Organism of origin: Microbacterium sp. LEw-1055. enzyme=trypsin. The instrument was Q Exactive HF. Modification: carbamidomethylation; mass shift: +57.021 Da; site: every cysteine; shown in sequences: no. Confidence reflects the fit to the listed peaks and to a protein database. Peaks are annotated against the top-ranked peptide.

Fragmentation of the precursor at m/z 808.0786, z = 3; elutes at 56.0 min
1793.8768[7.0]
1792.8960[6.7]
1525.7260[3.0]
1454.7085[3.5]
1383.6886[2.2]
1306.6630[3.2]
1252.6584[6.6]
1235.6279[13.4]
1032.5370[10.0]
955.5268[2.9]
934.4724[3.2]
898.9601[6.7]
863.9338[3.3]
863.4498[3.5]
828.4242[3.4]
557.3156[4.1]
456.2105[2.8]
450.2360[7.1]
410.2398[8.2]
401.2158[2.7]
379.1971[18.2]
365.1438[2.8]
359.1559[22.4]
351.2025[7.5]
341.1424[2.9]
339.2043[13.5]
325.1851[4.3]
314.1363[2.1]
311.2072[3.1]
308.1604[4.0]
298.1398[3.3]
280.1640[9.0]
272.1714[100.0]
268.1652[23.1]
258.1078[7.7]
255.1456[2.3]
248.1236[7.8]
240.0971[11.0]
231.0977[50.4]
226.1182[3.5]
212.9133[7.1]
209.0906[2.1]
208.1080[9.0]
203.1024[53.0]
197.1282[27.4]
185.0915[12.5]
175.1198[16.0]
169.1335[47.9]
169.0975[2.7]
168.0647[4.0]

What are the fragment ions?
y1 at 175.1198 | y2 at 272.1714 | y3 at 401.2158 | y4 at 557.3156 | y6^2 at 379.1971 | y8 at 955.5268 | y11 at 1252.6584 | y16^2 at 863.4498 | y17^2 at 898.9601 | y18^2 at 934.4724 | y20^2 at 1032.5370 | b2 at 231.0977 | b3 at 359.1559 | b4 at 456.2105 | y2-NH3 at 255.1456 | y11-NH3 at 1235.6279 | y12-NH3 at 1306.6630 | b3-H2O at 341.1424 | a2 at 203.1024 | internal AP at 169.0975 | internal PV-CO at 169.1335 | internal PV at 197.1282 | internal QP at 226.1182 | internal EQ-H2O at 240.0971 | internal EQ at 258.1078 | internal PVA at 268.1652 | internal EAP at 298.1398 | internal QPV at 325.1851 | internal PVAA at 339.2043 | internal PVAAA at 410.2398

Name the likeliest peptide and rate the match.
TEQPVAAATTEAPAEVVAEREPR
Confidence in the match: secure

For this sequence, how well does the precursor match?
The computed m/z is 808.0785; the error is therefore +0.2 ppm.